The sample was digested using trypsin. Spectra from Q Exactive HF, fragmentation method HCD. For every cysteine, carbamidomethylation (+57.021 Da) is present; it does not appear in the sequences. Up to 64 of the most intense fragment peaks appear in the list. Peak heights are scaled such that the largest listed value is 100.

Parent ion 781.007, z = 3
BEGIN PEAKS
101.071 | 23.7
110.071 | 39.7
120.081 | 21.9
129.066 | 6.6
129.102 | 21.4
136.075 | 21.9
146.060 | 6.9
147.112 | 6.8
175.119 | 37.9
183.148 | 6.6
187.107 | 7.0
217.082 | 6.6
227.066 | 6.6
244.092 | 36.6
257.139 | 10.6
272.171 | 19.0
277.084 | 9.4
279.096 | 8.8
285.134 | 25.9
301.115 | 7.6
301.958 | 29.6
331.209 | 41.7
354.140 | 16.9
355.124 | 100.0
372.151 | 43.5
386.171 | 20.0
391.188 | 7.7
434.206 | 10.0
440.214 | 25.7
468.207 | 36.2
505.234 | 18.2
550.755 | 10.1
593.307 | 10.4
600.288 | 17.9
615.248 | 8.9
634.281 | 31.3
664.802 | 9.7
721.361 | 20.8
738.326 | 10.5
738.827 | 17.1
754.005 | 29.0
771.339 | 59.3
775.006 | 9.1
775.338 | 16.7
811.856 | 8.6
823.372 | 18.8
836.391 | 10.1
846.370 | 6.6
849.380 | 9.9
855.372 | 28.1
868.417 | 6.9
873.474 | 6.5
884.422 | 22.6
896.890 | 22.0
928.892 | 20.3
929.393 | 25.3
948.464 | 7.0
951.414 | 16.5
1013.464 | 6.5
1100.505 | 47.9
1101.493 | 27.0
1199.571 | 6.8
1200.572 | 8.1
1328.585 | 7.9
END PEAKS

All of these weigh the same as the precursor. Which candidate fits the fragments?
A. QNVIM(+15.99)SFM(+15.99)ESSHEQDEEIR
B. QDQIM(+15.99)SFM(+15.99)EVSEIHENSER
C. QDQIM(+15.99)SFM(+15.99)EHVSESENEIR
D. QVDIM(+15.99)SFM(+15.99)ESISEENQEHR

Answer: B

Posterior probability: 99%
Fragment ions: 175.119 y1; 391.188 y3; 505.234 y4; 634.281 y5; 771.339 y6; 386.171 y6^2+; 884.422 y7; 1013.464 y8; 1100.505 y9; 550.755 y9^2+; 1199.571 y10; 600.288 y10^2+; 1328.585 y11; 664.802 y11^2+; 738.326 y12^2+; 811.856 y13^2+; 855.372 y14^2+; 928.892 y15^2+; 244.092 b2; 372.151 b3; 434.206 y7-17^2+; 823.372 y14-64^2+; 846.370 y14-18^2+; 896.890 y15-64^2+; 227.066 b2-17; 354.140 b3-18; 355.124 b3-17; 468.207 b4-17; 615.248 b5-17; 101.071 a1; 775.006 parent-18^3+; 775.338 parent-17^3+; 187.107 int VS; 217.082 int SE; 277.084 int M(+15.99)E; 110.071 H immonium; 120.081 F immonium; 738.827 y12^2+ iso1; 929.393 y15^2+ iso1; 1200.572 y10 iso1